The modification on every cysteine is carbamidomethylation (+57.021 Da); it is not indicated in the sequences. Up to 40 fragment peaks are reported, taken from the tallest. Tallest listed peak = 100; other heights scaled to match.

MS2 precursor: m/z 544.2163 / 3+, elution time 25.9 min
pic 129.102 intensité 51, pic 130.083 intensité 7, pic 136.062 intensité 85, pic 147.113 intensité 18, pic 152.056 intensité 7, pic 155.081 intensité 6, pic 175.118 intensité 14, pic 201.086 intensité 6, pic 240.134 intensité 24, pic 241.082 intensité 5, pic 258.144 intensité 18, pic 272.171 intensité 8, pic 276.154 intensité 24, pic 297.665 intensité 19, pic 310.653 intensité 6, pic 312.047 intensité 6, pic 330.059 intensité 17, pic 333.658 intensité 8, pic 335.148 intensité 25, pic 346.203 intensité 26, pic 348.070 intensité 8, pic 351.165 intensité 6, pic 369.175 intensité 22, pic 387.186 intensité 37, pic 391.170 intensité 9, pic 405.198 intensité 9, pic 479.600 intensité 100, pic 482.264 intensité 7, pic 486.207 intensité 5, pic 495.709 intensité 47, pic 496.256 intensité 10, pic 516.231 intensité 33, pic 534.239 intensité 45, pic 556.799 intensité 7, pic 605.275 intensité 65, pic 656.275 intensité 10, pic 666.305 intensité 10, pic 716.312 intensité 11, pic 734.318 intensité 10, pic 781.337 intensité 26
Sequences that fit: {"EKEIS(+79.97)DDEAEEEK": "99%"}
Calculated monoisotopic mass: 1629.6295 Da | Bond coverage: 8 of 12 | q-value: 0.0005 | Protein match: Heat shock protein HSP 90-beta (HSP90AB1, P08238) | Residues: 222-234 | Species: Homo sapiens | Precursor neutral mass: 1629.627 Da | Order taken from the database: E1-K2, I4-D7
Ion assignments:
605.275 y5
129.102 y1-H2O
534.239 y4
387.186 b3
516.231 y4-H2O
276.154 y2
240.134 b2-H2O
369.175 b3-H2O
147.113 y1
258.144 b2
716.312 y6-H2O
734.318 y6
405.198 y3
482.264 b4-H2O

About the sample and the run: Sample source (organism): Homo sapiens. The sample: material: cancer cell line. The protein sample was treated with trypsin for digestion. The experiment used Q Exactive Plus as its mass spectrometer.